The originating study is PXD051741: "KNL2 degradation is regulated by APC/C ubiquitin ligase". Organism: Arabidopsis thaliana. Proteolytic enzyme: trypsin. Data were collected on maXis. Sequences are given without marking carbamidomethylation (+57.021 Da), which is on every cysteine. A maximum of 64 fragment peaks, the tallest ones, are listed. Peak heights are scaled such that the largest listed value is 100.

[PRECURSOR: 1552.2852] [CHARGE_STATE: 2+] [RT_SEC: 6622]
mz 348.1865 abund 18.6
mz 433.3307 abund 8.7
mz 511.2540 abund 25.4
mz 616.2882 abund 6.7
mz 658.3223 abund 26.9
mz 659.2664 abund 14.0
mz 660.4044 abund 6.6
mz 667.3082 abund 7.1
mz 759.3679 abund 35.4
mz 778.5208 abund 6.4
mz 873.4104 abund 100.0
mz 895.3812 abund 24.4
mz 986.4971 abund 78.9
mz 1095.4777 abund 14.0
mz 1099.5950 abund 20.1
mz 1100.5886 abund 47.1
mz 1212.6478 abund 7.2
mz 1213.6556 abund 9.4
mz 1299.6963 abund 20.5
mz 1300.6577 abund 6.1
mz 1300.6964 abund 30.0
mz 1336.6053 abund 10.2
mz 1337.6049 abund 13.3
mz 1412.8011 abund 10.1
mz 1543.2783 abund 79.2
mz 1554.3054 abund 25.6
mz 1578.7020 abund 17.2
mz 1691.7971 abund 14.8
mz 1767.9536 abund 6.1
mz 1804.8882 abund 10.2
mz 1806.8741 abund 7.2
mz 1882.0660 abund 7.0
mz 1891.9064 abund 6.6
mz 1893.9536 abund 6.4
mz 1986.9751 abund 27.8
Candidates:
* (ac)-ADAETFAFQAEINQLLSLIINTFYSNK (prob. 99%)
Calculated mass: 3102.5550 Da
Matched intensity: 80%
Bond coverage: 13 of 26
Annotated peaks:
mz,ion
348.1865,y3+
511.2540,y4+
658.3223,y5+
659.2664,b6-H2O+
759.3679,y6+
873.4104,y7+
895.3812,b8+
986.4971,y8+
1099.5950,y9+
1212.6478,y10+
1213.6556,y10+ M+1
1299.6963,y11+
1300.6964,y11+ M+1
1336.6053,b12+
1337.6049,b12+ M+1
1412.8011,y12+
1543.2783,parent-H2O++
1578.7020,b14+
1691.7971,b15+
1767.9536,y15+
1804.8882,b16+
1891.9064,b17+
1986.9751,b18-H2O+